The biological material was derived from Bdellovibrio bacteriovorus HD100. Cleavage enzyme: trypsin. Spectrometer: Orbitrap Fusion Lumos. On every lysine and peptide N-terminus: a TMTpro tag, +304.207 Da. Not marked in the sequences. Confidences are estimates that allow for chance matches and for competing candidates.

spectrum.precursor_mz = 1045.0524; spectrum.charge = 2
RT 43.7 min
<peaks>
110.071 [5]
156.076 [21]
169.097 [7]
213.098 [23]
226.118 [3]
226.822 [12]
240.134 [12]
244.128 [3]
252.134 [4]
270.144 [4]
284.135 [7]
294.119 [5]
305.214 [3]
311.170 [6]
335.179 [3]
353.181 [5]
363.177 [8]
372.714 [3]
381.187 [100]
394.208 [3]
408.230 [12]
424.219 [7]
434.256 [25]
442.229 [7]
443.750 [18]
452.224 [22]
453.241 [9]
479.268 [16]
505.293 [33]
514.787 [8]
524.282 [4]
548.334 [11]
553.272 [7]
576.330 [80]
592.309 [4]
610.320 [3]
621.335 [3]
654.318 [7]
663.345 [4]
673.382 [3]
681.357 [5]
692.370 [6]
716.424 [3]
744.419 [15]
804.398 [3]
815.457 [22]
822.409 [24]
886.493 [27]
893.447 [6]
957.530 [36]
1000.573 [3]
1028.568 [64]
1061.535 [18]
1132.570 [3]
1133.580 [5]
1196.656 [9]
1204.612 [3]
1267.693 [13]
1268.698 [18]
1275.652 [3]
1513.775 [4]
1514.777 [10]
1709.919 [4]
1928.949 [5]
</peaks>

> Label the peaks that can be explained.
imm H: 110.071
y1: 156.076
AP internal: 169.097
y2: 213.098
PAG internal: 226.118
AAP internal: 240.134
PAT-18 internal: 252.134
PAT internal: 270.144
y3: 284.135
intact tag: 305.214
AAPA internal: 311.170
y4-18: 363.177
y4: 381.187
b1: 434.256
PATTA internal: 442.229
y5: 452.224
PAAAAA internal: 453.241
b2: 505.293
a3: 548.334
y6: 553.272
b3: 576.330
y7: 654.318
b4: 673.382
a5: 716.424
b5: 744.419
y9-18: 804.398
b6: 815.457
y9: 822.409
b7: 886.493
y10: 893.447
b8: 957.530
a9: 1000.573
b9: 1028.568
y12: 1061.535
y13: 1132.570
b11: 1196.656
b12: 1267.693
b12 M+1: 1268.698
y18: 1513.775

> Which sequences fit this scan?
EAAPAAAAAPAAPATTAPAGH (99%)

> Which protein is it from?
Uncharacterized protein (Bd2577, Q6MK36), residues 53 to 73.

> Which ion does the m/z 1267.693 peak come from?
Identity of m/z 1267.693: b12 - the first 12 residues (EAAPAAAAAPAA), charge 1+.